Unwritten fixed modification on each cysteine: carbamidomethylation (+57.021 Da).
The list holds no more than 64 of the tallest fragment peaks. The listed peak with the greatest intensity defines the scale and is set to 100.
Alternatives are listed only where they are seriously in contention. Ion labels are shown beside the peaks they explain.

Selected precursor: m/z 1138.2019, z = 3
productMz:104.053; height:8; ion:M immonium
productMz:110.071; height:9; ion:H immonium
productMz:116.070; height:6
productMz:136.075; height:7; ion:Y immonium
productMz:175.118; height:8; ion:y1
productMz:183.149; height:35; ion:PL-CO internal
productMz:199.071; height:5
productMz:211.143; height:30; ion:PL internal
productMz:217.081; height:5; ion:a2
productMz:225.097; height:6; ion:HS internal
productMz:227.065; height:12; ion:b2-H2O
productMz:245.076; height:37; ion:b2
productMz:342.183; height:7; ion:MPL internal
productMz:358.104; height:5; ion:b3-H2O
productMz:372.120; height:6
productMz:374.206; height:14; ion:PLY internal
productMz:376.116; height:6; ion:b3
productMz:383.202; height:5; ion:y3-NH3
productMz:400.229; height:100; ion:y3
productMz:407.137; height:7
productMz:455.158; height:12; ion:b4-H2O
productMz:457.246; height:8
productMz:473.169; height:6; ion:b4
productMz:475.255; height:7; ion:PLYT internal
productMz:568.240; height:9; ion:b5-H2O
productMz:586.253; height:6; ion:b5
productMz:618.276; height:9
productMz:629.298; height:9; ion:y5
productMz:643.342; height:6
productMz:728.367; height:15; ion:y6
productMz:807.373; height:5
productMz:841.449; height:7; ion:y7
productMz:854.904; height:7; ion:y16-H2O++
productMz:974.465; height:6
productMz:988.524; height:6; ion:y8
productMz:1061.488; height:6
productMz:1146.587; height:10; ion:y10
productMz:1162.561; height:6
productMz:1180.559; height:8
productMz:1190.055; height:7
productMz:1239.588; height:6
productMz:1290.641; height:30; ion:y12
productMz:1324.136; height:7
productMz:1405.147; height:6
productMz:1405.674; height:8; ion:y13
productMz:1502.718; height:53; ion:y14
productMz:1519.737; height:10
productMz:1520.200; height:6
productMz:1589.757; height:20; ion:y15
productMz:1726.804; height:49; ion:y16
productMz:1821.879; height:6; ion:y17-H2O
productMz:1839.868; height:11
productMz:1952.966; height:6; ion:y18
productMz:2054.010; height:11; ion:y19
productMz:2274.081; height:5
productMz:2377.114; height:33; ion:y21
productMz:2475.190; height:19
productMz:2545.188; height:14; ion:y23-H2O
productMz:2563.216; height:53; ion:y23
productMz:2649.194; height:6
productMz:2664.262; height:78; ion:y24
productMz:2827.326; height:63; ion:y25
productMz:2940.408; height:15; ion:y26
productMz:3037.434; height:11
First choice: EDMPLYTSVCYTIIHSPDGSGTFIVNDPQR (99%)
Mass error: +2.6 ppm
From protein: Titin (Ttn, A2ASS6)
Protein's organism: Mus musculus

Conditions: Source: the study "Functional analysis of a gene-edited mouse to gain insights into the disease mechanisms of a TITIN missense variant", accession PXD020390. Organism: Mus musculus. Heart proteins fractionated into myofilament and cytoplasmic fractions; digestion on S-Trap 96-well plates following the manufacturer's protocol; LC-MS/MS on a Q Exactive. The protease here was trypsin. Measurements were performed with Q Exactive as the instrument.